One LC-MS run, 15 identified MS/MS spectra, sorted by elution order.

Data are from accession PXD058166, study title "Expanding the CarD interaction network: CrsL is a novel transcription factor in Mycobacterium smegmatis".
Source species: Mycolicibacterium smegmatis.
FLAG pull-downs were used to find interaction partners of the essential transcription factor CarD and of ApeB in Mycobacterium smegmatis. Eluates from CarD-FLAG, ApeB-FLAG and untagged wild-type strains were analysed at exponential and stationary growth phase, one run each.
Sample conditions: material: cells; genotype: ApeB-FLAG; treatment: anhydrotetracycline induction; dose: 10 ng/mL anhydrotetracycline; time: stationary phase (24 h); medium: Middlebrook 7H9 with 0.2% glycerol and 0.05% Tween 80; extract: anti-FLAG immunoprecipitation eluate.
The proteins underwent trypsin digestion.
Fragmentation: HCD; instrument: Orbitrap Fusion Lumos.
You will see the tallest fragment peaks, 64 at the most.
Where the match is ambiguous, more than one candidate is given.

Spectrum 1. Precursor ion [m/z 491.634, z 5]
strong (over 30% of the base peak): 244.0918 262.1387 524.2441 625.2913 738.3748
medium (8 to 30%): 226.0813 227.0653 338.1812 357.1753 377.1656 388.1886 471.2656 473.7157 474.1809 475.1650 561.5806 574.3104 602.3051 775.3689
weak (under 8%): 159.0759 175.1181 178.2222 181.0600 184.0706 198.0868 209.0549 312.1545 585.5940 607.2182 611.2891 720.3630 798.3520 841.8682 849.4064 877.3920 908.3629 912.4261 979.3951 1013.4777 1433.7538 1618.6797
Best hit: RVAGSMVASGDMAHATHPNYPER (confidence 90%)
Matched intensity: 16% | Bonds covered: 10 of 22 | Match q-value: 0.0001 | Source protein: Probable M18 family aminopeptidase 2 (apeB, I7FLC6) | Location: 292-314 | Taxon: Mycolicibacterium smegmatis | Observed mass: 2453.134 Da
Ions assigned: y1 (175.12), y6++ (388.19), b5 (471.27), y15+++ (561.58), a6 (574.31), b6 (602.31), y10++ (611.29), y6 (775.37), y14++ (798.35), y15++ (841.87), y16++ (877.39), y7 (912.43), y8 (1013.48)
Apparently also in the isolation window: DQLTGEYR/2 at m/z 491.24, with b2 (244.09), y2 (338.18), b3 (357.18), y4 (524.24), y5 (625.29), y6 (738.37)

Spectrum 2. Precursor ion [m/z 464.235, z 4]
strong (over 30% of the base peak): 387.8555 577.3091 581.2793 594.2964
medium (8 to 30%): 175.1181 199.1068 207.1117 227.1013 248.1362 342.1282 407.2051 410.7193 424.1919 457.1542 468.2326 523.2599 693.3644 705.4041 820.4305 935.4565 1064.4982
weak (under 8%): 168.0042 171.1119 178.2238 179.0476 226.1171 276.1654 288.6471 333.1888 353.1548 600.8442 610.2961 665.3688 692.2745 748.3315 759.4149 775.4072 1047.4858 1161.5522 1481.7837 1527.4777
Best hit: TGGHAVAVPEDDKGLMTR (confidence 99%)
Matched intensity: 89% | Bonds covered: 13 of 17 | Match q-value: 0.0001 | Source protein: ATP-dependent zinc metalloprotease FtsH (ftsH, I7GG40) | Location: 453-470 | Taxon: Mycolicibacterium smegmatis | Observed mass: 1852.911 Da
Ions assigned: AV internal (171.11), y1 (175.12), PE-CO internal (199.11), PE internal (227.10), y2 (276.17), b7-H2O++ (288.65), PED internal (342.13), b4 (353.15), y10+++ (387.86), y3 (407.21), y7++ (410.72), b5 (424.19), PEDD internal (457.15), y8++ (468.23), b6 (523.26), y5 (577.31), y10++ (581.28), b7 (594.30), a8 (665.37), b8 (693.36), y6 (705.40), y7 (820.43), y8 (935.46), y9 (1064.50), y10 (1161.55)

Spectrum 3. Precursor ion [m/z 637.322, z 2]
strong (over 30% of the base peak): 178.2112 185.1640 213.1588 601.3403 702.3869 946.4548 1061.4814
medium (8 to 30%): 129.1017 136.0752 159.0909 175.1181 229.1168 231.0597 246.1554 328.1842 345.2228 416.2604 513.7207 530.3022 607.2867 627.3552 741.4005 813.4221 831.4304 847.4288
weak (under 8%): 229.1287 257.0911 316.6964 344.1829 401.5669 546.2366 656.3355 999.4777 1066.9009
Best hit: VLDDETANAVAR (confidence 99%)
Matched intensity: 73% | Bonds covered: 10 of 11 | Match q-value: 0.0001 | Source protein: Mycothiol-dependent maleylpyruvate isomerase metal-binding domain-containing protein (MSMEG_0703, A0QQC2) | Location: 120-131 | Taxon: Mycolicibacterium smegmatis | Observed mass: 1272.629 Da
Ions assigned: y1 (175.12), a2 (185.16), b2 (213.16), LD internal (229.12), y2-NH3 (229.13), DD internal (231.06), y2 (246.16), b3 (328.18), y3 (345.22), y4 (416.26), y5 (530.30), y6 (601.34), y7 (702.39), y8-H2O (813.42), y8 (831.43), y9 (946.45), y10 (1061.48)

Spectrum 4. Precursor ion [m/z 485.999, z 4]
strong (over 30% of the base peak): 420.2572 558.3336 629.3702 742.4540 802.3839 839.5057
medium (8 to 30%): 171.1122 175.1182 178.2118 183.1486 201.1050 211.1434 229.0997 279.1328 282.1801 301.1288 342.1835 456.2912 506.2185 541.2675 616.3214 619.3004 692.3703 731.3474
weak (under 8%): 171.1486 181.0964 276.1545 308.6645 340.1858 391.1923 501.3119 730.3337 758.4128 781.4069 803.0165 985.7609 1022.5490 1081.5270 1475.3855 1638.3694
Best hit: YHPKEEPSLIQIDSER (confidence 90%)
Matched intensity: 13% | Bonds covered: 6 of 15 | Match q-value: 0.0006 | Source protein: Small ribosomal subunit protein bS16 (rpsP, A0QV37) | Location: 40-55 | Taxon: Mycolicibacterium smegmatis | Observed mass: 1939.967 Da
Ions assigned: y1 (175.12), b2 (301.13), y3 (391.19), y4 (506.22), b9++ (541.27), y5 (619.30), y6-NH3 (730.33), b9 (1081.53)
Apparently also in the isolation window: MPIAGGAVVR/2 at m/z 485.78, with b2 (229.10), b3 (342.18), y5 (501.31), y6 (558.33), y7 (629.37), y8 (742.45), y9 (839.51)

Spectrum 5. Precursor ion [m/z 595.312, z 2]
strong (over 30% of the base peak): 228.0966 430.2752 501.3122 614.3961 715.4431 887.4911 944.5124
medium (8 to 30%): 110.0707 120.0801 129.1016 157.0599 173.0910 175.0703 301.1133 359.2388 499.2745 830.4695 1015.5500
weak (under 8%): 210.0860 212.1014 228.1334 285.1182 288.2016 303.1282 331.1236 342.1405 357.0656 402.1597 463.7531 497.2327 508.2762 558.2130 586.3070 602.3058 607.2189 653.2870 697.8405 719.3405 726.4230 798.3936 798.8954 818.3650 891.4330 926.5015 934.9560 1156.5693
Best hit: SSAGGDTIAAALR (confidence 99%)
Matched intensity: 81% | Bonds covered: 10 of 12 | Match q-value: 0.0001 | Source protein: Signal peptide peptidase SppA, 67K type (sppA, A0QSH0) | Location: 327-339 | Taxon: Mycolicibacterium smegmatis | Observed mass: 1188.609 Da
Ions assigned: b2-H2O (157.06), b2 (175.07), b3-H2O (228.10), b4-H2O (285.12), y2 (288.20), AGGD internal (301.11), b4 (303.13), GGDT internal (331.12), b5-H2O (342.14), y3 (359.24), y4 (430.28), y10-H2O++ (463.75), y11-H2O++ (499.27), y5 (501.31), y11++ (508.28), b7-H2O (558.21), p-H2O++ (586.31), y6 (614.40), y7 (715.44), y8 (830.47), y9 (887.49), y10-H2O (926.50), y10 (944.51), y11 (1015.55)

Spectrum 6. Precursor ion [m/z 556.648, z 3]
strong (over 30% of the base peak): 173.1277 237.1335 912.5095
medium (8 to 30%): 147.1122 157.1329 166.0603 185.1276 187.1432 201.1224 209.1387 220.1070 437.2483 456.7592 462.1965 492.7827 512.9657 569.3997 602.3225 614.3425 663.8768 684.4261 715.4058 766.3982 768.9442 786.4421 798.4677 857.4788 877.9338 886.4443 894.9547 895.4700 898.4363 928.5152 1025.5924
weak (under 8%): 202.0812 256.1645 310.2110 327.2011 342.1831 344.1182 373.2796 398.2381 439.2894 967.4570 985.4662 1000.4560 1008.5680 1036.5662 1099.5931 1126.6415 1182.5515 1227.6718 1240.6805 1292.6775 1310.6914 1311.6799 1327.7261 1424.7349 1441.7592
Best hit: MPIVKDAPIRDWVK (confidence 90%)
Matched intensity: 14% | Bonds covered: 6 of 13 | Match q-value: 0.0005 | Source protein: Isocitrate dehydrogenase [NADP] (MSMEG_1654, A0QSZ3) | Location: 461-474 | Taxon: Mycolicibacterium smegmatis | Observed mass: 1666.922 Da
Ions assigned: y1 (147.11), b3 (342.18), y8++ (492.78), y13+++ (512.97), y10++ (614.34), y11++ (663.88), y13++ (768.94), y9 (1099.59), y10 (1227.67)

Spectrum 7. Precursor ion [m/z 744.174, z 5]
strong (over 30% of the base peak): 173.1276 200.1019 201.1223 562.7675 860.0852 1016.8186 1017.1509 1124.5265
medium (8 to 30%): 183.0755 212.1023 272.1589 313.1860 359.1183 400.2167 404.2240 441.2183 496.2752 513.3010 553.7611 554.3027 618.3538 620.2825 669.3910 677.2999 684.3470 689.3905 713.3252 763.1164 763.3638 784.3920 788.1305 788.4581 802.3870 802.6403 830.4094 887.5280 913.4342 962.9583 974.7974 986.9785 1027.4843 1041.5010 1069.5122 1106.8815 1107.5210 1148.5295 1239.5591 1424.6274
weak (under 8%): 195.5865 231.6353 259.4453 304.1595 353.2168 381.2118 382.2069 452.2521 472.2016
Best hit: SLAQLGVGADDIAVISKHDTSTLANDPNETELHER (confidence 90%)
Matched intensity: 60% | Bonds covered: 15 of 34 | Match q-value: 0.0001 | Source protein: Fatty acid synthase (MSMEI_4637, I7GCU8) | Location: 2875-2909 | Taxon: Mycolicibacterium smegmatis | Observed mass: 3715.834 Da
Ions assigned: a2 (173.13), AQ internal (200.10), b2 (201.12), PN internal (212.10), b3 (272.16), y2 (304.16), LAQ internal (313.19), GADD internal (359.12), b4-H2O (382.21), b4 (400.22), y3 (441.22), b5-NH3 (496.28), b5 (513.30), y9-H2O++ (553.76), y4 (554.30), y9++ (562.77), y10++ (620.28), b7 (669.39), y11++ (677.30), y6 (784.39), y7 (913.43), y28+++ (1016.82), y28+++ 13C (1017.15), y8 (1027.48), y9 (1124.53), y10 (1239.56), y12 (1424.63)
Apparently also in the isolation window: GETQALVVATLGTAR/2 at m/z 743.92, with y4 (404.22), y6 (618.35), y7 (689.39), y8 (788.46), y9 (887.53)

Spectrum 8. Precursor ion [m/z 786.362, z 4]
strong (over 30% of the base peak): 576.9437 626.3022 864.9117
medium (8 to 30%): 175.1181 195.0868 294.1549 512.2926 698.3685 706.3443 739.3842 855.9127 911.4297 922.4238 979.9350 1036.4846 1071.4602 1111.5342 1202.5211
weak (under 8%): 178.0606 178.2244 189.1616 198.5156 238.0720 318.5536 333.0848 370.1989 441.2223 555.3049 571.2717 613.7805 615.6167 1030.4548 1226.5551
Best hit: GHVFNALGDC(+57.02)LDDPGYGKDFEHWSIHR (confidence 99%)
Matched intensity: 88% | Bonds covered: 16 of 26 | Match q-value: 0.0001 | Source protein: ATP synthase subunit beta (atpD, A0R200) | Location: 96-122 | Taxon: Mycolicibacterium smegmatis | Observed mass: 3141.419 Da
Ions assigned: y1 (175.12), b2 (195.09), b3 (294.15), GDC(+57.02) internal (333.08), b7++ (370.20), b4 (441.22), y4 (512.29), y14+++ (576.94), y9++ (613.78), b6 (626.30), y5 (698.37), y11++ (706.34), b7 (739.38), y14-H2O++ (855.91), y14++ (864.91), b9 (911.43), y15++ (922.42), y16++ (979.94), y17++ (1036.48), b10 (1071.46), y8 (1111.53), y20++ (1202.52), y9 (1226.56)

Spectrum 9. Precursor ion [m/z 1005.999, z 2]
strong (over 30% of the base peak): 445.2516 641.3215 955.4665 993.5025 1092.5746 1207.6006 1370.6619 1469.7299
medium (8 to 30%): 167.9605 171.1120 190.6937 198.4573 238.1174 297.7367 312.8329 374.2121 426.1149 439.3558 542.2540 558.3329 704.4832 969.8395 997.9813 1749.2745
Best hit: TPGTGQVYDVNSYALAAAGR (confidence 90%)
Matched intensity: 76% | Bonds covered: 9 of 19 | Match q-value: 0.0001 | Source protein: Molybdopterin molybdenumtransferase (moeA1, I7GE74) | Location: 197-216 | Taxon: Mycolicibacterium smegmatis | Observed mass: 2009.983 Da
Ions assigned: a2 (171.11), b3-H2O (238.12), y4 (374.21), y5 (445.25), b6 (542.25), y6 (558.33), b7 (641.32), y19++ (955.47), y10 (993.50), y11 (1092.57), y12 (1207.60), y13 (1370.66), y14 (1469.73)

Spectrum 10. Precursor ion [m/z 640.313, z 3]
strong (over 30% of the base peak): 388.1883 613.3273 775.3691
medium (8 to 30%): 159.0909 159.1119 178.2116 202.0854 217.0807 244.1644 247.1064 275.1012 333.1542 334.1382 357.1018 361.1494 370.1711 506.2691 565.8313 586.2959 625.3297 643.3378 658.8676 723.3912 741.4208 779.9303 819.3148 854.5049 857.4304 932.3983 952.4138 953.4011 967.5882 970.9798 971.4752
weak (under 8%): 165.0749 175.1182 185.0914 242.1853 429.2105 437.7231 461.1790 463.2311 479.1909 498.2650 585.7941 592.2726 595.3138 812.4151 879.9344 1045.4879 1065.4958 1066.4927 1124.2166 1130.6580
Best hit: M(+15.99)VEEQEGILVPGDSPFR (confidence 90%)
Matched intensity: 22% | Bonds covered: 7 of 16 | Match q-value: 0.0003 | Observed mass: 1917.917 Da
Ions assigned: y1 (175.12), b2 (247.11), y7++ (388.19), y8-NH3++ (429.21), y8++ (437.72), y4 (506.27), y7 (775.37), b7 (819.31), b8 (932.40), b9 (1045.49)

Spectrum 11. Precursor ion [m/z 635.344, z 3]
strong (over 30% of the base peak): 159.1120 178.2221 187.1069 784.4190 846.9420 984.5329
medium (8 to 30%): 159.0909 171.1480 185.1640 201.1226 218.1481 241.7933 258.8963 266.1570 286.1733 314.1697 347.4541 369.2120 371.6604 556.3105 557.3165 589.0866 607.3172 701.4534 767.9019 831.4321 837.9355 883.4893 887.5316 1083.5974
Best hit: VVDVYSQPEWTALVVAK (confidence 90%)
Matched intensity: 28% | Bonds covered: 6 of 16 | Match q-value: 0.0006 | Source protein: Putative aliphatic sulfonates-binding protein (MSMEI_0535, I7G200) | Location: 103-119 | Taxon: Mycolicibacterium smegmatis | Observed mass: 1903.010 Da
Ions assigned: Imm-W (159.09), y3++ (159.11), a2 (171.15), y2-NH3 (201.12), y2 (218.15), a3 (286.17), b3 (314.17), y10++ (557.32), y7 (701.45), y8 (887.53)
Apparently also in the isolation window: SVVTVIDVFYK/2 at m/z 635.36, with b2 (187.11), y4 (556.31), y6 (784.42), y7 (883.49), y8 (984.53), y9 (1083.60)

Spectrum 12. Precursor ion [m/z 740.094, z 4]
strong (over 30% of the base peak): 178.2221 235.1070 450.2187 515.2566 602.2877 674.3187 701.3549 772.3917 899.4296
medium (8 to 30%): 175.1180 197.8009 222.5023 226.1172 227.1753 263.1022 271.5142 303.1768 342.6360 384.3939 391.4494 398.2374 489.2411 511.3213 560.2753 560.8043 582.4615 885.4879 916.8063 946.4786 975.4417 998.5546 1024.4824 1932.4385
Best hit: DFSSTMQLVAGRYDVLC(+57.02)DPQNAEQGR (confidence 90%)
Matched intensity: 34% | Bonds covered: 7 of 25 | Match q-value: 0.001 | Observed mass: 2956.347 Da
Ions assigned: y1 (175.12), a2 (235.11), b2 (263.10), y8++ (450.22), y4 (489.24), y5 (560.28), y6 (674.32), y8 (899.43), y18++ (1024.48)

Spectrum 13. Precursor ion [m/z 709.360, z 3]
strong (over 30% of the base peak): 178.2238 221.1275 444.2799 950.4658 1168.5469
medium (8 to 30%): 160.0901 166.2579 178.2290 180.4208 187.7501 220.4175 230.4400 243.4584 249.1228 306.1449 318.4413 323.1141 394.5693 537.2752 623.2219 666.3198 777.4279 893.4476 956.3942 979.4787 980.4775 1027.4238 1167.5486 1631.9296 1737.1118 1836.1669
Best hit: FFNGNPVLSTVGGGIEAFSGR (confidence 90%)
Matched intensity: 18% | Bonds covered: 5 of 20 | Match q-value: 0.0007 | Source protein: Primosomal protein (MSMEI_1644, I7G4K7) | Location: 131-151 | Taxon: Mycolicibacterium smegmatis | Observed mass: 2125.058 Da
Ions assigned: y3++ (160.09), y5 (537.28), y6 (666.32), y9 (893.45), y10 (950.47)
Apparently also in the isolation window: TFGMDSWFPSLK/2 at m/z 708.34, with b2 (249.12), b3 (306.14), y4 (444.28), y6 (777.43), y10 (1167.55)

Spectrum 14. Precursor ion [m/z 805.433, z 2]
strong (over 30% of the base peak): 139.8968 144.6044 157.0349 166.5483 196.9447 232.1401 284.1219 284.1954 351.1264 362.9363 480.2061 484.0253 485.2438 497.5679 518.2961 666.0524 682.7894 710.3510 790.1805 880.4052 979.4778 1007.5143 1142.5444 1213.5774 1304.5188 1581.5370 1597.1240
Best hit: LGLLAYVADAYLDGR (confidence 90%)
Matched intensity: 29% | Bonds covered: 6 of 14 | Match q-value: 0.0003 | Source protein: Acyltransferase plsB1 (MSMEI_4586, I7FQL6) | Location: 362-376 | Taxon: Mycolicibacterium smegmatis | Observed mass: 1608.851 Da
Ions assigned: y2 (232.14), b3 (284.20), y8 (880.41), y9 (979.48), y10 (1142.54), y11 (1213.58)

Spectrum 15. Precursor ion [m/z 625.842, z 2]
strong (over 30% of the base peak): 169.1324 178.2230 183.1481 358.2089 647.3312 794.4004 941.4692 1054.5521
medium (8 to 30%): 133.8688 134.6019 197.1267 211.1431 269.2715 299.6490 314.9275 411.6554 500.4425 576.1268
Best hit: VPLFFMLMPR (confidence 90%)
Matched intensity: 56% | Bonds covered: 4 of 9 | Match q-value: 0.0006 | Source protein: Uncharacterized protein (MSMEI_0387, I7FD99) | Location: 55-64 | Taxon: Mycolicibacterium smegmatis | Observed mass: 1249.669 Da
Ions assigned: a2 (169.13), PL-CO internal (183.15), b2 (197.13), PL internal (211.14), PLF internal (358.21), y5 (647.33), y6 (794.40), y7 (941.47), y8 (1054.55)